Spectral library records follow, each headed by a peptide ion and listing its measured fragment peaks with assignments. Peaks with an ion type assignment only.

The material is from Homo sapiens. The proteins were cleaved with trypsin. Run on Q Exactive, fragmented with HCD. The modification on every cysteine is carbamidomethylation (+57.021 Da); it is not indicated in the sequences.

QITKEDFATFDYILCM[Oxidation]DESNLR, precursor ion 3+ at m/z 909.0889
1459.675|190 = b12,1442.652|80 = b12-NH3,1297.615|253 = b11 isotope,1296.608|232 = b11,1279.590|166 = b11-NH3
1266.601|190 = y10,1181.565|100 = b10,1153.496|999 = y9,1089.503|476 = y9-CH4SO,1040.399|907 = y8
1023.403|81 = y8-NH3,916.451|208 = b8-NH3,880.389|376 = y7,845.400|78 = b7-NH3,816.390|283 = y7-CH4SO
733.349|315 = y6,730.342|90 = b12++,721.338|107 = b12-H2O++,715.353|102 = b6,648.811|423 = b11++
639.803|402 = b11-H2O++,618.325|81 = y5,582.780|76 = b10-NH3++,577.259|93 = y9++,521.212|219 = y8++ isotope
520.712|212 = y8++,509.253|56 = b9-NH3++,489.278|309 = y4,402.247|82 = y3,364.151|238 = int. TFD
288.204|80 = y2,242.151|65 = b2,214.156|71 = a2
Conf.: very high